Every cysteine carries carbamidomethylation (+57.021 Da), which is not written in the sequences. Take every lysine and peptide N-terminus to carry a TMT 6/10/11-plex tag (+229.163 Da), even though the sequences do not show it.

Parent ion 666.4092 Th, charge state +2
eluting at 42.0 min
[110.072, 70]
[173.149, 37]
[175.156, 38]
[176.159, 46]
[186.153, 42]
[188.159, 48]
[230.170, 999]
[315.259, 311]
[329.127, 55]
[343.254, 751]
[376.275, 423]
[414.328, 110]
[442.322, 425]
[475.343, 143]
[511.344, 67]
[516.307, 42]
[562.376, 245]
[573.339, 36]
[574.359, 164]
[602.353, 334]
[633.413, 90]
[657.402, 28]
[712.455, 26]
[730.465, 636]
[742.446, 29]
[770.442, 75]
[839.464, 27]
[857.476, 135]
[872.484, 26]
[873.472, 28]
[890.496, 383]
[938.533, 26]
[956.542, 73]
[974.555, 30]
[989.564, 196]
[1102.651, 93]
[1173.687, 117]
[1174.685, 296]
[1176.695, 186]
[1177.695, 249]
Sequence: LVCPASVK (99%)
Elemental formula: C54[13C]8H108N12[15N]2O15S; Calculated monoisotopic mass: 1330.8048 Da; Mass error: -0.7 ppm; Intensity explained: 80%
Peak labels:
[110.072, 70] = ?
[173.149, 37] = ?
[175.156, 38] = ?
[176.159, 46] = ?
[186.153, 42] = ?
[188.159, 48] = ?
[230.170, 999] = intact tag
[315.259, 311] = a1
[329.127, 55] = internal CPA
[343.254, 751] = b1
[376.275, 423] = y1
[414.328, 110] = a2
[442.322, 425] = b2
[475.343, 143] = y2
[511.344, 67] = ?
[516.307, 42] = ?
[562.376, 245] = y3
[573.339, 36] = ?
[574.359, 164] = a3
[602.353, 334] = b3
[633.413, 90] = y4
[657.402, 28] = prec-H2O++
[712.455, 26] = y5-H2O
[730.465, 636] = y5
[742.446, 29] = a5
[770.442, 75] = b5
[839.464, 27] = b6-H2O
[857.476, 135] = b6
[872.484, 26] = y6-H2O
[873.472, 28] = y6-NH3
[890.496, 383] = y6
[938.533, 26] = b7-H2O
[956.542, 73] = b7
[974.555, 30] = ?
[989.564, 196] = y7
[1102.651, 93] = ?
[1173.687, 117] = ?
[1174.685, 296] = ?
[1176.695, 186] = ?
[1177.695, 249] = ?

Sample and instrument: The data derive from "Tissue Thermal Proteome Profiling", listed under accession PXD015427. The biological source of the sample is Rattus norvegicus. Digestion was done with trypsin. Instrument used: Q Exactive. Fragmentation used: HCD.